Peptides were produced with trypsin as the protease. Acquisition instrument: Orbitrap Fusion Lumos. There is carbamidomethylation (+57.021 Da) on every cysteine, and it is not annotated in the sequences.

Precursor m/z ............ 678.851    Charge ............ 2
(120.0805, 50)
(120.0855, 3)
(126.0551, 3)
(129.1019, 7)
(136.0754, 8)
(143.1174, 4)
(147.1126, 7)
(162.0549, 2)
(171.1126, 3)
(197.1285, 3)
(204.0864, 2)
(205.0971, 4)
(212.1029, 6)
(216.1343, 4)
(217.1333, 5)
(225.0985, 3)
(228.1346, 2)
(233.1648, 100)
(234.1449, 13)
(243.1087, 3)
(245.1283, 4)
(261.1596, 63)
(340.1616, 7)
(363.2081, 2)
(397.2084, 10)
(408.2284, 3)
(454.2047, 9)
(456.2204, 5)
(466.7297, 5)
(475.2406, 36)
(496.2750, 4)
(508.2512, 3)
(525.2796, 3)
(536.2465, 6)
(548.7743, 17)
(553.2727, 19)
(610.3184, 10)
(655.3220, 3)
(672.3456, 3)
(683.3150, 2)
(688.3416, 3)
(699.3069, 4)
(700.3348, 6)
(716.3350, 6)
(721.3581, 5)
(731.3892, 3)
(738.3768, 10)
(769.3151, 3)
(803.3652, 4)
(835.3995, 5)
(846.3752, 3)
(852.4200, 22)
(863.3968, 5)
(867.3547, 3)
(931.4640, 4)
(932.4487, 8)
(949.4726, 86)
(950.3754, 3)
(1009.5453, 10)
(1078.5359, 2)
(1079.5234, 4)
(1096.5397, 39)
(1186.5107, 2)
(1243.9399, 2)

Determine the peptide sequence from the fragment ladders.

The precursor, m/z 678.851 with charge state 2+, has neutral mass 1355.687 Da.

Stepping through the y ions from the C-terminus, beginning from water plus a proton (19.018):
y1 147.1126: +128.0948 = K
y2 234.1449: +87.0323 = S
y3 397.2084: +163.0635 = Y
y4 496.2750: +99.0666 = V
y5 610.3184: +114.0434 = N
y6 738.3768: +128.0584 = Q
y7 852.4200: +114.0432 = N
y8 949.4726: +97.0526 = P
y9 1096.5397: +147.0671 = F
From the final y ion to the whole peptide (MH+): 260.16 = possibly F + L/I (order not shown)

The b series goes from the N-terminus, and its starting value is a proton (1.007):
b2 261.1596: +260.1523 = possibly F + L/I (order not shown)
b3 408.2284: +147.0688 = F

These steps get as far as <260.1523>FPNQNVYSK, leaving the gaps open.

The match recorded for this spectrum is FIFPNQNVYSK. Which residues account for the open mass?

260.1523 Da is FI, whose residues add up to 260.152.
Peptide mass: 1355.687 Da (calculated).

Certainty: 99%
Fragment annotation: {"120.0805": "F immonium", "129.1019": "y1-18", "136.0754": "Y immonium", "147.1126": "y1", "212.1029": "int(PN)", "216.1343": "y2-18", "217.1333": "int(FP-28)", "233.1648": "a2", "234.1449": "y2", "243.1087": "int(NQ)", "245.1283": "int(FP)", "261.1596": "b2", "340.1616": "int(PNQ)", "397.2084": "y3", "408.2284": "b3", "454.2047": "int(PNQN)", "456.2204": "int(NQNV)", "466.7297": "y8-17(2+)", "475.2406": "y8(2+)", "496.2750": "y4", "548.7743": "y9(2+)", "553.2727": "int(PNQNV)", "610.3184": "y5", "716.3350": "int(PNQNVY)", "738.3768": "y6", "835.3995": "y7-17", "852.4200": "y7", "931.4640": "y8-18", "932.4487": "y8-17", "949.4726": "y8", "1078.5359": "y9-18", "1079.5234": "y9-17", "1096.5397": "y9"}